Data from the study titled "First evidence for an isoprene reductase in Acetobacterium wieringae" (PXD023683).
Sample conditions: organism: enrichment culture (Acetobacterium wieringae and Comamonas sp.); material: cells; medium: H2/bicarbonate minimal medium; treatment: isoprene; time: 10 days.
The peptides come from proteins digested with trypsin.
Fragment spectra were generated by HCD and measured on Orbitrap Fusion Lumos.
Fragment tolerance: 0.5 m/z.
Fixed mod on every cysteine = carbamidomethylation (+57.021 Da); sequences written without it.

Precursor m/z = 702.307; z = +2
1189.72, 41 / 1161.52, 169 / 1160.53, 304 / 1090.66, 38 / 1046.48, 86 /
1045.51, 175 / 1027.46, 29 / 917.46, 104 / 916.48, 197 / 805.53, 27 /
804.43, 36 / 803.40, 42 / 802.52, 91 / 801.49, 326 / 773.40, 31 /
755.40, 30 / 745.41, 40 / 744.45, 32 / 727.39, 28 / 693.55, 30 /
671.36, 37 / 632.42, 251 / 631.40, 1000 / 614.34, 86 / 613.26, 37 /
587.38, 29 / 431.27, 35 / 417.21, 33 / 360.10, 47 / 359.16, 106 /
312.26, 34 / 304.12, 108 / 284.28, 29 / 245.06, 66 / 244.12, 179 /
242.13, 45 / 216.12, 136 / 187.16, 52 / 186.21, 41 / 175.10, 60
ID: GWDEDGIPTEER (0.99)
Cleavages seen: 8 of 11; Precursor neutral mass: 1402.599 Da
Annotation: 175.10 y1, 216.12 a2, 244.12 b2, 304.12 y2, 359.16 b3, 613.26 y5-H2O, 614.34 y5-NH3, 631.40 y5, 632.42 y5 isotope, 693.55 precursor-H2O++, 727.39 y6-NH3, 744.45 y6, 745.41 a7, 755.40 b7-H2O, 773.40 b7, 801.49 y7, 802.52 y7 isotope, 916.48 y8, 917.46 y8 isotope, 1027.46 y9-H2O, 1045.51 y9, 1046.48 y9 isotope, 1160.53 y10, 1161.52 y10 isotope